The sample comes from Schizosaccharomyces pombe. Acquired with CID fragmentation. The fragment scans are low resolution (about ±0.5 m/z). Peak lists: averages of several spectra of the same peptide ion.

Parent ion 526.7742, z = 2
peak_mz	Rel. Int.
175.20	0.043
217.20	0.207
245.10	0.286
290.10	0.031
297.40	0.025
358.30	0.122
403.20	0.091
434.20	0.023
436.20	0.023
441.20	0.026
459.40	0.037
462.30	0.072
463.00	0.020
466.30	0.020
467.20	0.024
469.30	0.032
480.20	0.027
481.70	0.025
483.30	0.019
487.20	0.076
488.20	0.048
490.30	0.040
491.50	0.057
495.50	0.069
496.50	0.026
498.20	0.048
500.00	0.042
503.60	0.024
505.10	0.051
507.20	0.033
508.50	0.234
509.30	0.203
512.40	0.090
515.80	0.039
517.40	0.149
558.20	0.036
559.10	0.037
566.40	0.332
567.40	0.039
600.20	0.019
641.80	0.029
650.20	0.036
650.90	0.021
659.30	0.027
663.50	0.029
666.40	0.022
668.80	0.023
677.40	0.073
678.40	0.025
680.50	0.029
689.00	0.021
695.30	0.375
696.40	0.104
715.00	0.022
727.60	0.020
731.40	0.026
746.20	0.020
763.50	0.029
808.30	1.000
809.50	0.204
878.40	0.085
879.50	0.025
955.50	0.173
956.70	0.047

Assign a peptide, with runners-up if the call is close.
PFLEYLDR
Confidence: very high, 99%
Close rivals: none

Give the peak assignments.
y1 = 175.20, y2 = 290.10, y3 = 403.20, y4 = 566.40, y5 = 695.30, y6 = 808.30, y7 = 955.50, b2 = 245.10, b3 = 358.30, b4 = 487.20, b5 = 650.20, b6 = 763.50, b7 = 878.40, a2 = 217.20, y4 M+1 = 567.40, y5 M+1 = 696.40, b7 M+1 = 879.50

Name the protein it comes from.
Pyridoxal reductase (plr1, O14295), residues 228 to 235.

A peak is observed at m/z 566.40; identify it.
The peak at m/z 566.40 is assigned to y4, which represents the last 4 residues (YLDR), charge 1+.

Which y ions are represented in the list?
y1, y2, y3, y4, y5, y6 and y7.

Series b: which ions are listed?
b2, b3, b4, b5, b6 and b7.